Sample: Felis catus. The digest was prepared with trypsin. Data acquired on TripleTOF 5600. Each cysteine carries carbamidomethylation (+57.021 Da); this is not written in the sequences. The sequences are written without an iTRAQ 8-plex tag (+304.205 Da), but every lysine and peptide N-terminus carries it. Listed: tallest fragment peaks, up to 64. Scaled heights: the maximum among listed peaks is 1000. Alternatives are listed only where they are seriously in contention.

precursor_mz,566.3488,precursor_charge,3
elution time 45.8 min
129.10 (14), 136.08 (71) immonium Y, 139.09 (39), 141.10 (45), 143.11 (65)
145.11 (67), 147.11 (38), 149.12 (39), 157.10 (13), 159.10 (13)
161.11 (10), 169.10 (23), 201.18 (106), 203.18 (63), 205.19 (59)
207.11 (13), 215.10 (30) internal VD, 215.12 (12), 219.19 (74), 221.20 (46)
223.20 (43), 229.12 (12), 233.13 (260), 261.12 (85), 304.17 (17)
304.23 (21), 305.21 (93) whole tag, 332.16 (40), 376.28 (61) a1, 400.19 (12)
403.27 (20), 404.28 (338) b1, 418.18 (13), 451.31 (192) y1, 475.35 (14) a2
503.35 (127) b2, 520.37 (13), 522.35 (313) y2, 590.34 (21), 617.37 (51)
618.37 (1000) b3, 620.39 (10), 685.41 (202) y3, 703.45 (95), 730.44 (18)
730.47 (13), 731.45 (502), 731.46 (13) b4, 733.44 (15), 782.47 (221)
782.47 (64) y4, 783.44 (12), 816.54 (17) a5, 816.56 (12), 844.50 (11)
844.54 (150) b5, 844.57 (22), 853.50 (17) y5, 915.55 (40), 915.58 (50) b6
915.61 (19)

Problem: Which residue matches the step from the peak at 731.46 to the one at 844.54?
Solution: The match is leucine or isoleucine (L/I): gap 113.08, residue mass 113.08.

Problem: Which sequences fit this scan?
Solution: VVDLLAPYAK [very high, 99%]

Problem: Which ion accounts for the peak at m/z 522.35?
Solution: The peak at m/z 522.35 is y2: the last 2 residues (AK), charge 1+.